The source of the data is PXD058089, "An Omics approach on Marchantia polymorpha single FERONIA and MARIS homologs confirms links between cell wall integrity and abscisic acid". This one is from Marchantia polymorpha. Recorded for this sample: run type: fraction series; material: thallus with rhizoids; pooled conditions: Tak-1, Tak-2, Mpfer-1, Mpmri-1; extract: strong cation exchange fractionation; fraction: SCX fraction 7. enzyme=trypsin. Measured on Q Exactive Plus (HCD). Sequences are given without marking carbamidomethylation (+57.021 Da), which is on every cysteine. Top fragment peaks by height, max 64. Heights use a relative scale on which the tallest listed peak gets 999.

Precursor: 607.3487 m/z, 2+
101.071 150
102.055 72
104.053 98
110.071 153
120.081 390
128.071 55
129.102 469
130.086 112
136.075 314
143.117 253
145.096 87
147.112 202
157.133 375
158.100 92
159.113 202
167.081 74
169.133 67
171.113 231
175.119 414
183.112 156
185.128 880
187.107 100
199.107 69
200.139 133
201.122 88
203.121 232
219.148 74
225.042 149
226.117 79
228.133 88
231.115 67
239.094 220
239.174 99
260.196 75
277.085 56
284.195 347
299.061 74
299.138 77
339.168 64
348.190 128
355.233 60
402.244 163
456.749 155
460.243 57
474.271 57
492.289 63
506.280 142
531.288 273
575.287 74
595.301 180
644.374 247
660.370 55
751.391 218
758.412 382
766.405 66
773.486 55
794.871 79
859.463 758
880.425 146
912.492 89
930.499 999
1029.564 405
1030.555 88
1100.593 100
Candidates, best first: {"LAVATNLEQVR": "very strong"}
PTMs: none | Calculated mass: 1212.6826 Da | Mass error: +0.2 ppm | Bonds covered: 9 of 10 | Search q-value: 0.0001 | From protein: U3 small nucleolar RNA-associated protein 13 C-terminal domain-containing protein (AXG93_1163s1100, A0A176VY47)
Marked peaks:
mz,ion
930.499,y8
185.128,b2
859.463,y7
175.119,y1
1029.564,y9
758.412,y6
157.133,a2
284.195,b3
531.288,y4
143.117,int AV-CO
644.374,y5
171.113,int AV
402.244,y3
456.749,y8-H2O^2
101.071,imm. Q
506.280,y9-H2O^2
200.139,int NL-CO
1100.593,y10
912.492,y8-H2O
228.133,int NL
102.055,imm. E
355.233,b4